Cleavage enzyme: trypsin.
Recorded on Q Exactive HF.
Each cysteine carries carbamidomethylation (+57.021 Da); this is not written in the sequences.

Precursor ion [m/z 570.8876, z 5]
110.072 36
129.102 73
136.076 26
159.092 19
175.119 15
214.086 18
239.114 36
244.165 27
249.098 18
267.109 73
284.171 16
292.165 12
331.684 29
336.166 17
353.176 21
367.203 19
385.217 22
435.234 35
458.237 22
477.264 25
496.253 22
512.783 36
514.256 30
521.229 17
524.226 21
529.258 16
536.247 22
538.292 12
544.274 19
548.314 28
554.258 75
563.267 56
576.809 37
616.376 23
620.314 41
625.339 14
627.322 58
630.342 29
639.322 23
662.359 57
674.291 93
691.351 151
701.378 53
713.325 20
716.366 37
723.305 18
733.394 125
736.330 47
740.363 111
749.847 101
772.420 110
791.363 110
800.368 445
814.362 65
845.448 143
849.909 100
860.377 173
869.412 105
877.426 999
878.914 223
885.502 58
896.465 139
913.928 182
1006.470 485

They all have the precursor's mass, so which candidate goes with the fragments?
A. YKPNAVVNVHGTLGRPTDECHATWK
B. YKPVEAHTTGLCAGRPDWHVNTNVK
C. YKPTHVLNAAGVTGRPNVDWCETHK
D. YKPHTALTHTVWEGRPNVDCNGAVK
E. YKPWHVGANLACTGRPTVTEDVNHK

YKPTHVLNAAGVTGRPNVDWCETHK (C). Matching b and y ions: 3 for A, 3 for B, 16 for C, 4 for D and 3 for E.

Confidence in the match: almost certain
Fragment ions: [(110.072, "imm H"), (129.102, "y1-H2O"), (136.076, "imm Y"), (159.092, "imm W"), (239.114, "internal TH"), (284.171, "y2"), (292.165, "b2"), (336.166, "internal PTH"), (367.203, "y3-H2O"), (385.217, "y3"), (435.234, "internal PTHV"), (477.264, "b8(2+)"), (496.253, "y4-H2O"), (512.783, "b9(2+)"), (514.256, "y4"), (548.314, "internal PTHVL"), (576.809, "b11(2+)"), (627.322, "b5"), (662.359, "internal PTHVLN"), (674.291, "y5"), (749.847, "y12(2+)"), (791.363, "y13-H2O(2+)"), (800.368, "y13(2+)"), (849.909, "y14(2+)"), (860.377, "y6"), (869.412, "y15-H2O(2+)"), (896.465, "y24(3+)"), (913.928, "y16(2+)"), (1006.470, "y18(2+)")]